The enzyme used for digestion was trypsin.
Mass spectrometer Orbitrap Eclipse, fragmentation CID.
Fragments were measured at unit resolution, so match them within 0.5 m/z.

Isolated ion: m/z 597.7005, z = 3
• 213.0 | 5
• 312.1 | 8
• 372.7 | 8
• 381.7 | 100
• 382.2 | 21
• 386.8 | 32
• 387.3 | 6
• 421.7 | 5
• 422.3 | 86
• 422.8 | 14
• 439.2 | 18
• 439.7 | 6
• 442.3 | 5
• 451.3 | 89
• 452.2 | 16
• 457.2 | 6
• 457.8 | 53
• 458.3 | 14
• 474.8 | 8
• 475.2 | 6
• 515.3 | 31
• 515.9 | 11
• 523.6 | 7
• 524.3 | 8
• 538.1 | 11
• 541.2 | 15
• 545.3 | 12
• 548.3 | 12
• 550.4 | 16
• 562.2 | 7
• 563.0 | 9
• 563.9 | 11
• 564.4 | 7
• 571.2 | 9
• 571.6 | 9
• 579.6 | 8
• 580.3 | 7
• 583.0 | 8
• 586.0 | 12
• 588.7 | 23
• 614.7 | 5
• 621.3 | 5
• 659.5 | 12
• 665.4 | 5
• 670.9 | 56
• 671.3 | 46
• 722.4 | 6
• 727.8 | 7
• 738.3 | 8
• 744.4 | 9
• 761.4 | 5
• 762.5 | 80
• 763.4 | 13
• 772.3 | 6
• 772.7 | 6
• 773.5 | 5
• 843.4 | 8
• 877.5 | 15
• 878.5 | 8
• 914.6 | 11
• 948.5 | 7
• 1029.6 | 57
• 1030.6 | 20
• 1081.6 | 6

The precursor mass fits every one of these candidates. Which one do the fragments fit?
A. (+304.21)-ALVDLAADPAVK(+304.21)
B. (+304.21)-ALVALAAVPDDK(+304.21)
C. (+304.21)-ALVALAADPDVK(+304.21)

Choose C, (+304.21)-ALVALAADPDVK(+304.21). b and y ion matches: 5 for A, 10 for B and 15 for C.

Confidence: confident
Peak annotations:
381.7	y_4²⁺
386.8	b_5²⁺
422.3	b_6²⁺
439.2	y_5²⁺
451.3	y_1
452.2	y_1 M+1
457.8	b_7²⁺
474.8	y_6²⁺
515.3	b_8²⁺
550.4	y_2
563.9	b_9²⁺
621.3	b_10²⁺
659.5	b_4
665.4	y_3
670.9	b_11²⁺
744.4	y_4-H2O
762.5	y_4
763.4	y_4 M+1
843.4	b_6
877.5	y_5
878.5	y_5 M+1
914.6	b_7
948.5	y_6
1029.6	b_8
1030.6	b_8 M+1